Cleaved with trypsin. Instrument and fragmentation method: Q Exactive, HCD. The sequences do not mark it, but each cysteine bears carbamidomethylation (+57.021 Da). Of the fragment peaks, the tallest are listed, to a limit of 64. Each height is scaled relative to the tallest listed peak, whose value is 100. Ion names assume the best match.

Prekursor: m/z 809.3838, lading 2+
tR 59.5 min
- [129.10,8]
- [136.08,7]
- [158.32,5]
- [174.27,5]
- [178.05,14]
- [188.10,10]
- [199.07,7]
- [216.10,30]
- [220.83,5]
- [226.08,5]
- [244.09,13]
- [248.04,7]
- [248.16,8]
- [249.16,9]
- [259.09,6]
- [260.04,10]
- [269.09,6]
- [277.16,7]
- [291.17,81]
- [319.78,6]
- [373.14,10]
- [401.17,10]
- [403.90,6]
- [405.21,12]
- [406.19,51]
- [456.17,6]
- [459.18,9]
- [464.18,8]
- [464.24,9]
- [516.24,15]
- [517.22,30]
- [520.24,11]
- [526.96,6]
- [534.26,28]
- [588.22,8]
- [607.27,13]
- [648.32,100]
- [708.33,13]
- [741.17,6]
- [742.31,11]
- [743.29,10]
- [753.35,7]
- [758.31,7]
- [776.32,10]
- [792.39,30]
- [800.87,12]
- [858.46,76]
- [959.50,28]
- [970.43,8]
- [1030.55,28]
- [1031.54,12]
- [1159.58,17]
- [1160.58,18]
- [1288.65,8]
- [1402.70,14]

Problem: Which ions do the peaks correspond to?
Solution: y2 +TK at 248.16 | y4 +SE at 464.24 | y6 +PS at 648.32 | y8 +PI at 858.46 | y9 +T at 959.50 | y10 +A at 1030.55 | y11 +E at 1159.58 | y12 +E at 1288.65 | y13 +N at 1402.70 | b2 +NT at 216.10 | b4 +NE at 459.18 | b5 +E at 588.22 | b9 at 970.43 | y1-H2O at 129.10 | b2-NH3 at 199.07 | b7-H2O at 742.31 | b7-NH3 at 743.29 | a2 at 188.10 | p-NH3^2 at 800.87 | int. NE-H2O at 226.08 | int. NE at 244.09 | int. EE at 259.09 | int. NEE at 373.14 | int. PSSE at 401.17 | y11 isotope at 1160.58

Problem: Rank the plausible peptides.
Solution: NTNEEATPIPSSETK, very strong, 99%

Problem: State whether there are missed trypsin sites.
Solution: Missed cleavages: none.

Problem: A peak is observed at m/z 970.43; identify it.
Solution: That's b9 at m/z 970.43, in other words the first 9 residues (NTNEEATPI), charge 1+.

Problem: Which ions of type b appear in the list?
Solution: b2, b4, b5 and b9.